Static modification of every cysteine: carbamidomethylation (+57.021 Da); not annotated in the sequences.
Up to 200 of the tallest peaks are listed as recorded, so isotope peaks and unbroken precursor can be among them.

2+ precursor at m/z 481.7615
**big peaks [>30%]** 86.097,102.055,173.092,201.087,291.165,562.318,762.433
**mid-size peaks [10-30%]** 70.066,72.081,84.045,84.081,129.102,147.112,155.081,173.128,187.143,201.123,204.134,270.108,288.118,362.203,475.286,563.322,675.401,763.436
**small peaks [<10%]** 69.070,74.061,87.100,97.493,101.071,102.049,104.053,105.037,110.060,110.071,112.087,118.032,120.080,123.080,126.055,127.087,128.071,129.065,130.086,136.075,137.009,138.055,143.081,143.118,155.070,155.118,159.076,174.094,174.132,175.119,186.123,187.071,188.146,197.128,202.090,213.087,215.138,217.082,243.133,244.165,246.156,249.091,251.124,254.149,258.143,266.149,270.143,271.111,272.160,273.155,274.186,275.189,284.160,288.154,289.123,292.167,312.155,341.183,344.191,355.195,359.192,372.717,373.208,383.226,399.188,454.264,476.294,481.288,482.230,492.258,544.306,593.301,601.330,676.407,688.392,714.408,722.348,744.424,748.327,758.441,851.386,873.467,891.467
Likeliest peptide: AESISLASGK [0.99]
Modified residues: none | Theoretical neutral mass: 961.5080 Da | Intensity explained: 76% | Protein: G protein-regulated inducer of neurite outgrowth 1 (GPRIN1, H9FPJ5) | Position in protein: 677-686 | Protein's organism: Macaca mulatta | Precursor neutral mass: 961.508 Da | Residues whose order the peaks leave open: A1-E2
Explained peaks: 147.112 = y1+ | 204.134 = y2+ | 291.165 = y3+ | 362.203 = y4+ | 475.286 = y5+ | 562.318 = y6+ | 675.401 = y7+ | 762.433 = y8+ | 201.087 = b2+ | 288.118 = b3+ | 129.102 = y1-H2O+ | 130.086 = y1-NH3+ | 186.123 = y2-H2O+ | 273.155 = y3-H2O+ | 344.191 = y4-H2O+ | 544.306 = y6-H2O+ | 744.424 = y8-H2O+ | 372.717 = y8-H2O++ | 373.208 = y8-NH3++ | 873.467 = y9-H2O+ | 270.108 = b3-H2O+ | 173.092 = a2+ | 159.076 = int(AS) | 173.128 = int(SI-CO) | 201.123 = int(SI) | 217.082 = int(ES) | 254.149 = int(SLA-H2O) | 270.143 = int(SIS-H2O) | 272.160 = int(SLA) | 288.154 = int(SIS) | 359.192 = int(SLAS) | 84.045 = imm(E-H2O) | 84.081 = imm(K-NH3) | 86.097 = imm(L/I) | 102.055 = imm(E) | 87.100 = imm(L/I) M+1 | 174.094 = a2+ M+1 | 174.132 = int(SI-CO) M+1 | 202.090 = b2+ M+1 | 271.111 = b3-H2O+ M+1 | 289.123 = b3+ M+1 | 292.167 = y3+ M+1 | 563.322 = y6+ M+1 | 676.407 = y7+ M+1 | 763.436 = y8+ M+1

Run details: The study's record names Macaca mulatta and Rattus norvegicus. The sample: material: dorsolateral prefrontal cortex; time: 19.5 years of age; age group: aged, low tau phosphorylation; extract: heat-stable fraction, total lysate (unenriched). The proteins were cleaved with trypsin. Measured on Q Exactive.